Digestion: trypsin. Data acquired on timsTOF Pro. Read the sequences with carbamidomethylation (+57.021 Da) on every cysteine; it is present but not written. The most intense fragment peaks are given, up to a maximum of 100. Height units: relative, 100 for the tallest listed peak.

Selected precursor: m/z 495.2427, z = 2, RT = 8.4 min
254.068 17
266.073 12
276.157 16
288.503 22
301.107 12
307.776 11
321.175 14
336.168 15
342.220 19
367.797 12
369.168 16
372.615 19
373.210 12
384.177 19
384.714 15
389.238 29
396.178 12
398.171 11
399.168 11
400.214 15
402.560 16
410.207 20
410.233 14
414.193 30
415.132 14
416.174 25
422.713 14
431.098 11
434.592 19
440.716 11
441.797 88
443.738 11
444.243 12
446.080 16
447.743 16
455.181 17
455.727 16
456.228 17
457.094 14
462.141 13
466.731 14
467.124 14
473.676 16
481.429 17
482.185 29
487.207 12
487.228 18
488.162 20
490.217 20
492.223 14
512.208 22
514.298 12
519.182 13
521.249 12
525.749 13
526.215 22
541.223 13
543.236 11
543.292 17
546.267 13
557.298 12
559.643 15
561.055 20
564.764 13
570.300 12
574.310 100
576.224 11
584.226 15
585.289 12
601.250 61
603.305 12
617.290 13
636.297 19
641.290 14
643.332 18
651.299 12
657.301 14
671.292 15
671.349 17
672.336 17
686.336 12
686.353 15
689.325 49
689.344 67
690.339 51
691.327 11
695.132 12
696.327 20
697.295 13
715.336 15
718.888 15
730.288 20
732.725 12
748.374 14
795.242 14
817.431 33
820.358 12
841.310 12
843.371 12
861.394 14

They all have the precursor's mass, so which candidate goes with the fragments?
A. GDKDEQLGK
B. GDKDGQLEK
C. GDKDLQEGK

The peptide is GDKDGQLEK (B).

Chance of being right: 0.99
Peaks accounted for:
574.310,y5
689.344,y6
601.250,b6
817.431,y7
414.193,internal-DGQL
389.238,y3
416.174,b4
696.327,b7-H2O
455.181,b5-H2O
276.157,y2
400.214,y7-H2O 2+
336.168,y6-H2O 2+
584.226,b6-NH3
466.731,y8 2+
697.295,b7-NH3
843.371,b8
557.298,y5-NH3
398.171,b4-H2O